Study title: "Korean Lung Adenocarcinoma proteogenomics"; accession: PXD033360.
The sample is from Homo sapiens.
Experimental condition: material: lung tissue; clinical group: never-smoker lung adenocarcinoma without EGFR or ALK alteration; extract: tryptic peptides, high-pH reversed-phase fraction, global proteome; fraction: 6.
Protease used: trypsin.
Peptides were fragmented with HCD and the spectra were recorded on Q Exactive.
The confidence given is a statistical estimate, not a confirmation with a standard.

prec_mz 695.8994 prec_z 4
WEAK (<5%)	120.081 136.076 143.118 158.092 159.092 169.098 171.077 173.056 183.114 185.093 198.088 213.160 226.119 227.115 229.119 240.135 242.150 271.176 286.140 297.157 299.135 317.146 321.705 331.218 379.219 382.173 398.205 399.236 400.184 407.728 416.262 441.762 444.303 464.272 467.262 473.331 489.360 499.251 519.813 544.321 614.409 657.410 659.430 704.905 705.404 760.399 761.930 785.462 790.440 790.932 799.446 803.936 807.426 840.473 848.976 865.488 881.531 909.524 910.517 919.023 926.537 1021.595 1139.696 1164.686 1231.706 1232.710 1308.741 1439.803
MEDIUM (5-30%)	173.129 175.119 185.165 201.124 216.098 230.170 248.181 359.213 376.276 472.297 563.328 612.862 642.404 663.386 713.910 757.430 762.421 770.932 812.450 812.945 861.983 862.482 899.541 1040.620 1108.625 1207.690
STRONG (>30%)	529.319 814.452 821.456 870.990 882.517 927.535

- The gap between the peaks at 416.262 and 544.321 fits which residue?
  Here the gap is 128.059, a match for glutamine (Q) with its residue mass of 128.059.

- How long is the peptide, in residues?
  25 residues long.

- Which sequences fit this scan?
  {"(+229.16)-ELGIDGLIVTNTTVSRPAGLQGALR": "99%"}

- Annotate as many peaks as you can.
  814.452,b6
927.535,b7
870.990,y17²⁺
821.456,y16²⁺
529.319,b3
882.517,y9
757.430,b5
770.932,y15²⁺
175.119,y1
899.541,a7
713.910,y14²⁺
663.386,y13²⁺
642.404,b4
230.170,intact tag
812.945,y16-NH3²⁺
1040.620,b8
1108.625,y11-NH3
359.213,b1
472.297,b2
612.862,y12²⁺
862.482,y17-NH3²⁺
216.098,internal TN
762.421,y15-NH3²⁺
812.450,y16-H2O²⁺
563.328,y11²⁺
861.983,y17-H2O²⁺
1207.690,y12-NH3
185.165,internal IV-CO
173.129,internal VT-CO
201.124,internal VT
614.409,a4
416.262,y4
271.176,y2-NH3
299.135,internal TNT-H2O
919.023,y18-NH3²⁺
158.092,y1-NH3
331.218,a1
761.930,y15-H2O²⁺
1308.741,y13-NH3
544.321,y5
519.813,y10²⁺
213.160,internal IV
1021.595,y10-NH3
286.140,internal GID
705.404,y14-H2O²⁺ isotope
317.146,internal TNT
1139.696,b9
865.488,y9-NH3
441.762,y9²⁺
444.303,a2
229.119,internal ID
183.114,internal VT-H2O
704.905,y14-H2O²⁺
399.236,y4-NH3
173.056,internal DG
657.410,y6
226.119,internal PAG
242.150,internal LQ
169.098,internal PA
467.262,internal PAGLQ
909.524,b7-H2O
198.088,internal TN-H2O
785.462,y8

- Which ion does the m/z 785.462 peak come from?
  m/z 785.462 corresponds to y8, i.e. the last 8 residues (AGLQGALR), charge 1+.

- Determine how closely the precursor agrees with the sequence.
  The calculated m/z comes out at 695.9012, for an error of -2.7 ppm.

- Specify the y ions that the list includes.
  y1, y4, y5, y6, y8, y9, y10, y11, y12, y13, y14, y15, y16 and y17.